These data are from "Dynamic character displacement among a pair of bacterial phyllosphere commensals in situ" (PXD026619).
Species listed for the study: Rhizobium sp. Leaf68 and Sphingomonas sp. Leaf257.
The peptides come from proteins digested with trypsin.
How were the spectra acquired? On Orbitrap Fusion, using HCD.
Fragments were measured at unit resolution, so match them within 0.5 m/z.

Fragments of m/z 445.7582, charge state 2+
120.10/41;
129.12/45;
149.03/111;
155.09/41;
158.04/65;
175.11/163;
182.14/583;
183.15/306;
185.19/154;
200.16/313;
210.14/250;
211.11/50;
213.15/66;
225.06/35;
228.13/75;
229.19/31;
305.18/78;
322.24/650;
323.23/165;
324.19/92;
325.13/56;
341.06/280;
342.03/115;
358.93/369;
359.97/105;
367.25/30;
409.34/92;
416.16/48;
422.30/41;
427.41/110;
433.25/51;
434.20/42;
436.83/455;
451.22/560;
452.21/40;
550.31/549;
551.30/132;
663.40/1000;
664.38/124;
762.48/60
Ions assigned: y1 +R = 175.11; y2 +F = 322.24; y3 +E = 451.22; y4 +V = 550.31; y5 +L = 663.40; y6 +V = 762.48; b2 +QV = 228.13; b3 +L = 341.06; y1-NH3 = 158.04; y2-NH3 = 305.18; y3-H2O = 433.25; b2-H2O = 210.14; b4-H2O = 422.30; a2 = 200.16; prec-H2O^2 = 436.83; imm(F) = 120.10; y3 isotope = 452.21; y5 isotope = 664.38
Leading candidate: QVLVEFR
Confidence in the match: 0.99
Formula: C41H67N11O11
Intensity explained: 63%
Backbone bonds with an ion: 6 of 6
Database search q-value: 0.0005
From protein: 50S ribosomal protein L3 (rplC, A0ABU5LVA5)
Residues whose order the peaks leave open: none